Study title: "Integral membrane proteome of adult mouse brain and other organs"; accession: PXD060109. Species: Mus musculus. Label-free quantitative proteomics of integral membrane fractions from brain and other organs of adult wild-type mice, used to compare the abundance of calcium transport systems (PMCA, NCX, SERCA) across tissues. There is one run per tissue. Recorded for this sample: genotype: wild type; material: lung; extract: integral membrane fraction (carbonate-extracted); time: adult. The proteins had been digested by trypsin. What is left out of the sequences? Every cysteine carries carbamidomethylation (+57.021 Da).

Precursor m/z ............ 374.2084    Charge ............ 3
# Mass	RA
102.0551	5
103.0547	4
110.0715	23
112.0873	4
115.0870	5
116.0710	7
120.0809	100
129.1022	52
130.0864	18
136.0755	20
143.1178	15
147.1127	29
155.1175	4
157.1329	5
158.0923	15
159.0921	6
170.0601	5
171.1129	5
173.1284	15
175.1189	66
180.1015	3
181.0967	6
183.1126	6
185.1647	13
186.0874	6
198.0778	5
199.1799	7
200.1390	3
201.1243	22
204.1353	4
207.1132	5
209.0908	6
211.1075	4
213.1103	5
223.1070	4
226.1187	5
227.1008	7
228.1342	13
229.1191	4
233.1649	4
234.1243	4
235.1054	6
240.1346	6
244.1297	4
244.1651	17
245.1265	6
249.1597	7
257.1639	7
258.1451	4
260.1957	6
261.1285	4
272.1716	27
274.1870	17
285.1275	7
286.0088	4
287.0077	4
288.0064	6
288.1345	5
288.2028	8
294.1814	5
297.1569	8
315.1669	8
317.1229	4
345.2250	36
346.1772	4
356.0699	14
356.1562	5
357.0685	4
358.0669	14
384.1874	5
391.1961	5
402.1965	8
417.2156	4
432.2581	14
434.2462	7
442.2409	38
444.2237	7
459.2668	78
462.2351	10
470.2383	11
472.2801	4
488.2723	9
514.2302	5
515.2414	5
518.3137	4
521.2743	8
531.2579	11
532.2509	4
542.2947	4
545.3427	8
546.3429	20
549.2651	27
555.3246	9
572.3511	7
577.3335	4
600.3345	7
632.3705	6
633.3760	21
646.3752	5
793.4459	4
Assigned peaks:
175.12  y(1)
274.19  y(2)
345.23  y(3)
459.27  y(4)
572.35  y(5)
244.13  b(2)
315.17  b(3)
402.20  b(4)
549.27  b(5)
158.09  y(1)-NH3
257.16  y(2)-NH3
442.24  y(4)-NH3
555.32  y(5)-NH3
226.12  b(2)-H2O
227.10  b(2)-NH3
297.16  b(3)-H2O
384.19  b(4)-H2O
531.26  b(5)-H2O
521.27  a(5)
462.24  internal SFLN
112.09  R-NH3 immonium
120.08  F immonium
Candidate peptides:
1. DKASFLNAVR [99%]
Mods: none; Elemental formula: C49H81N15O15; Calculated mass: 1119.6037 Da; Precursor error: -0.3 ppm; Intensity explained: 42%; Backbone bonds with an ion: 8 of 9; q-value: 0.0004; Neutral mass: 1119.603 Da